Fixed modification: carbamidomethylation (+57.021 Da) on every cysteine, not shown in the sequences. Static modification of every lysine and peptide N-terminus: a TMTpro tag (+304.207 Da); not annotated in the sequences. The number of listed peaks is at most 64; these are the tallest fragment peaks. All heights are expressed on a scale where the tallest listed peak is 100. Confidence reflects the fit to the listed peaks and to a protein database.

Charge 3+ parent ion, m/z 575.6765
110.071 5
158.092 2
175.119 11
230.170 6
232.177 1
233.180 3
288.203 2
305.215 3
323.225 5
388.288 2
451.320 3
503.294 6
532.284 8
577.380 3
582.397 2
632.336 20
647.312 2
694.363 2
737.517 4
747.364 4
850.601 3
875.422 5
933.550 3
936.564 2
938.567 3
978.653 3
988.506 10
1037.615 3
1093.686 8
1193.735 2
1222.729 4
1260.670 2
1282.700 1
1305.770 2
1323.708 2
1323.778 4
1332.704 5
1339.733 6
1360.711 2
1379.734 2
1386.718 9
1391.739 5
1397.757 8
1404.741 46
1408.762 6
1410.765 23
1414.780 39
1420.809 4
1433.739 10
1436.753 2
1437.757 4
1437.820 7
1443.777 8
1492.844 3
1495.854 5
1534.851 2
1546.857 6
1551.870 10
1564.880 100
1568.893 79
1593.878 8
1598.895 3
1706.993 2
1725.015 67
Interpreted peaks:
* 1725.015 = prec
* 632.336 = y5
* 175.119 = y1
* 988.506 = y8
* 1093.686 = b4
* 1437.820 = b7
* 503.294 = y4
* 875.422 = y7
* 737.517 = b1
* 1222.729 = b5
* 1323.778 = b6
* 747.364 = y6
* 305.215 = intact tag
* 978.653 = b3
* 850.601 = b2
* 1305.770 = b6-H2O
* 158.092 = y1-NH3
* 288.203 = y2
Best match: KLQDETNLR
Confidence: almost certain
PTMs: only the fixed ones | Formula: C62[13C]14H131N17[15N]4O23 | Precursor error: -0.1 ppm | Intensity explained: 27% | Cleavages seen: 8 of 8 | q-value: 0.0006 | Organism: Rattus norvegicus | Neutral mass: 1724.008 Da

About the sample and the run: The sample was sourced from Rattus norvegicus. Conditions of this sample: material: hippocampus; time: young adult (8 weeks old at start); tmt mix: ethanol gavage and water gavage rats; fraction: 5. Digest: trypsin. Data were collected on Q Exactive HF.